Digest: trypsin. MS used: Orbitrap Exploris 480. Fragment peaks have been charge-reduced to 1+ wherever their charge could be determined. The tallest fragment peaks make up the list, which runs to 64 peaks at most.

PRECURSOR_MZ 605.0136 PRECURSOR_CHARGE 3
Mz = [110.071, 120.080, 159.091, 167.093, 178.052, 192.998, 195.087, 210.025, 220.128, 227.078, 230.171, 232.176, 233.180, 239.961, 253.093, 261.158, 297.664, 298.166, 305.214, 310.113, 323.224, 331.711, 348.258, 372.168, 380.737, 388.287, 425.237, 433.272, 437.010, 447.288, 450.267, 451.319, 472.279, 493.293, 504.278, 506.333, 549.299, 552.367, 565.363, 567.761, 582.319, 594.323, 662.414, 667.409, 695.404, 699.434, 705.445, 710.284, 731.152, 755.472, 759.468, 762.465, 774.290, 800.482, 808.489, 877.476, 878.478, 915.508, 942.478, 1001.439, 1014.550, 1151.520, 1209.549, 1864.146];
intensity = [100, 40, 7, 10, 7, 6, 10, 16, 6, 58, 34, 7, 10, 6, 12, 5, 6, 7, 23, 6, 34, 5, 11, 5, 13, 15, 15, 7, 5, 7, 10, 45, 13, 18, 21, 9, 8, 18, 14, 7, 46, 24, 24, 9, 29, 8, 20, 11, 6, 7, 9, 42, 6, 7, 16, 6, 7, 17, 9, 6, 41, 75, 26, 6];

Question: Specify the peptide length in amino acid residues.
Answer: 12 residues long.

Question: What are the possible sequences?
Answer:
1. [TMTpro]-AAM[Oxidation]FAELPPGGK[TMTpro] [0.98]

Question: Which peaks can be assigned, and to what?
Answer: F immonium = 120.080, cleaved tag = 305.214, y4^2+ = 331.711, a1 = 348.258, b2 = 447.288, y1 = 451.319, y3 = 565.363, b3 = 594.323, y4 = 662.414, y5 = 759.468, b6-CH4SO = 877.476, b6-CH4SO isotope = 878.478

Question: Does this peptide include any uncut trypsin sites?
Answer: No, none.

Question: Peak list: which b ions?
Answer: b2 and b3.

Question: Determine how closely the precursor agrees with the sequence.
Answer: The calculated m/z is 605.0106, so the error is +4.9 ppm.